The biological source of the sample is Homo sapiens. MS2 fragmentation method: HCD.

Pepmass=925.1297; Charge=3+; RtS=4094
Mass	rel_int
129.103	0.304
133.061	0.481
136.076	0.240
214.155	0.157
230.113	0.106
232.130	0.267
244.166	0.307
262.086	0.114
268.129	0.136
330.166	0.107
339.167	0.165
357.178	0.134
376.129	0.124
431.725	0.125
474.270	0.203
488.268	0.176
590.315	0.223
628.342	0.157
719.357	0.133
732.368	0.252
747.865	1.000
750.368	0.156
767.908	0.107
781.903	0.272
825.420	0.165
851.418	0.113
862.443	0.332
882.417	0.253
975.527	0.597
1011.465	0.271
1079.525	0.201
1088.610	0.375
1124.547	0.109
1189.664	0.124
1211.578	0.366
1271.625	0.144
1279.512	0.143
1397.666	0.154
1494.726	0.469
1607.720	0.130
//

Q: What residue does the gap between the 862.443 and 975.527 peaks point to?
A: It works out to 113.084, which fits leucine or isoleucine (L/I) (residue mass 113.084).

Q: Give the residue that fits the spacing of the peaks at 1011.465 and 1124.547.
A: The spacing comes out at 113.082. That corresponds to leucine or isoleucine (L/I), residue mass 113.084.

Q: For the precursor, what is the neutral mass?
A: Applying (m/z − 1.00728) × 3 yields 2772.367 Da.

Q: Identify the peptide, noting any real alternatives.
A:
1. KRVEDAYILTC[Carbamidomethyl]NVSLEYEKTEVN, very strong

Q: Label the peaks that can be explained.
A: 975.527 [b8], 133.061 [y1], 1088.610 [b9], 1211.578 [y10], 862.443 [b7], 781.903 [b13^2+], 1011.465 [y8], 232.130 [y2], 882.417 [y7], 732.368 [b12^2+], 136.076 [imm. Y], 590.315 [y5], 488.268 [b8^2+], 825.420 [b14^2+], 628.342 [b5], 1271.625 [b21^2+], 719.357 [y6], 431.725 [b7^2+], 1189.664 [b10], 376.129 [TC[Carbamidomethyl]N internal], 262.086 [TC[Carbamidomethyl] internal], 1124.547 [y9], 330.166 [SLE internal]

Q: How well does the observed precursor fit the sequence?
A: The computed m/z is 925.1286; the error is therefore +1.2 ppm.